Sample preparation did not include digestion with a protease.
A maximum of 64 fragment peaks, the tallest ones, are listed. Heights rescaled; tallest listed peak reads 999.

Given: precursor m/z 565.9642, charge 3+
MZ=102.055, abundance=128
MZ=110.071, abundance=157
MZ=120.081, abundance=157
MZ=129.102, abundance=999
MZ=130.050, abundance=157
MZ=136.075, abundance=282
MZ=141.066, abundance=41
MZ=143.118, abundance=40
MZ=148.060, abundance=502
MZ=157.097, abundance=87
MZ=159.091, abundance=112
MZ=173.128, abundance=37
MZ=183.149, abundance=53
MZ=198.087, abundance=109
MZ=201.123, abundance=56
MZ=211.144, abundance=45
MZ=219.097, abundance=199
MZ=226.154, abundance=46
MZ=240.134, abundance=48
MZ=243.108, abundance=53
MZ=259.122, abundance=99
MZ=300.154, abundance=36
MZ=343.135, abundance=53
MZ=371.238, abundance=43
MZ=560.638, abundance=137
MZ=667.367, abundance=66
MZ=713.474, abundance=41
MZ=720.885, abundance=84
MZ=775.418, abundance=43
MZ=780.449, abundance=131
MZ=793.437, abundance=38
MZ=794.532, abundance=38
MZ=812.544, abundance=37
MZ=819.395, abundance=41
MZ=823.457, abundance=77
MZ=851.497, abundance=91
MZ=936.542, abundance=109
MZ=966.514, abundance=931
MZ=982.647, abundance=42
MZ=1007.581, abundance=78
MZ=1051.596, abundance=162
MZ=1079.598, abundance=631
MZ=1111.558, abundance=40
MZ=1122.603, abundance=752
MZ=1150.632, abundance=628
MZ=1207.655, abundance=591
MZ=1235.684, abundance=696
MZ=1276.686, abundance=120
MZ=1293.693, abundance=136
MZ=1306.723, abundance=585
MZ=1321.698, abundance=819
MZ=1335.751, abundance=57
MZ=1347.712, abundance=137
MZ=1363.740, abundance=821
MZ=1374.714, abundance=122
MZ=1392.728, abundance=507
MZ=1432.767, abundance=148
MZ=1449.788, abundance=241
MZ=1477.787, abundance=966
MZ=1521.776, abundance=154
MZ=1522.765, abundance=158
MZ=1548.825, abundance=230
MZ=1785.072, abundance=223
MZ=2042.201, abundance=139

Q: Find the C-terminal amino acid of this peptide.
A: E, that is, glutamate.

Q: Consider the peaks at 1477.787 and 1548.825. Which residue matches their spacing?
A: A gap of 71.038 fits alanine (A), residue mass 71.037.

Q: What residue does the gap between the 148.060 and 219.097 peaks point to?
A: Peak-to-peak difference 71.037; matches alanine (A), residue mass 71.037.

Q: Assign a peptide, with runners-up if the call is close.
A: GVPLYRHIADLAGNAE
Posterior probability: 99%
Next best: none found

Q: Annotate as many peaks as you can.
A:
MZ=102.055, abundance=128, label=imm E
MZ=110.071, abundance=157, label=imm H
MZ=120.081, abundance=157, label=unknown
MZ=129.102, abundance=999, label=a2
MZ=130.050, abundance=157, label=y1-H2O
MZ=136.075, abundance=282, label=imm Y
MZ=141.066, abundance=41, label=unknown
MZ=143.118, abundance=40, label=unknown
MZ=148.060, abundance=502, label=y1
MZ=157.097, abundance=87, label=b2
MZ=159.091, abundance=112, label=unknown
MZ=173.128, abundance=37, label=unknown
MZ=183.149, abundance=53, label=int PL-CO
MZ=198.087, abundance=109, label=unknown
MZ=201.123, abundance=56, label=unknown
MZ=211.144, abundance=45, label=int PL
MZ=219.097, abundance=199, label=y2
MZ=226.154, abundance=46, label=a3
MZ=240.134, abundance=48, label=unknown
MZ=243.108, abundance=53, label=int AGN
MZ=259.122, abundance=99, label=unknown
MZ=300.154, abundance=36, label=int IAD
MZ=343.135, abundance=53, label=unknown
MZ=371.238, abundance=43, label=unknown
MZ=560.638, abundance=137, label=unknown
MZ=667.367, abundance=66, label=int PLYRH
MZ=713.474, abundance=41, label=unknown
MZ=720.885, abundance=84, label=unknown
MZ=775.418, abundance=43, label=unknown
MZ=780.449, abundance=131, label=int PLYRHI
MZ=793.437, abundance=38, label=unknown
MZ=794.532, abundance=38, label=unknown
MZ=812.544, abundance=37, label=unknown
MZ=819.395, abundance=41, label=unknown
MZ=823.457, abundance=77, label=b7
MZ=851.497, abundance=91, label=unknown
MZ=936.542, abundance=109, label=b8
MZ=966.514, abundance=931, label=unknown
MZ=982.647, abundance=42, label=unknown
MZ=1007.581, abundance=78, label=b9
MZ=1051.596, abundance=162, label=unknown
MZ=1079.598, abundance=631, label=unknown
MZ=1111.558, abundance=40, label=unknown
MZ=1122.603, abundance=752, label=b10
MZ=1150.632, abundance=628, label=unknown
MZ=1207.655, abundance=591, label=unknown
MZ=1235.684, abundance=696, label=b11
MZ=1276.686, abundance=120, label=unknown
MZ=1293.693, abundance=136, label=unknown
MZ=1306.723, abundance=585, label=b12
MZ=1321.698, abundance=819, label=unknown
MZ=1335.751, abundance=57, label=a13
MZ=1347.712, abundance=137, label=unknown
MZ=1363.740, abundance=821, label=b13
MZ=1374.714, abundance=122, label=unknown
MZ=1392.728, abundance=507, label=unknown
MZ=1432.767, abundance=148, label=unknown
MZ=1449.788, abundance=241, label=a14
MZ=1477.787, abundance=966, label=b14
MZ=1521.776, abundance=154, label=y14-H2O
MZ=1522.765, abundance=158, label=y14-NH3
MZ=1548.825, abundance=230, label=b15
MZ=1785.072, abundance=223, label=unknown
MZ=2042.201, abundance=139, label=unknown

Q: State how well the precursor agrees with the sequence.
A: Since the calculated m/z is 565.9653, the error works out to -1.9 ppm.

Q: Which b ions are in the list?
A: b2, b7, b8, b9, b10, b11, b12, b13, b14 and b15.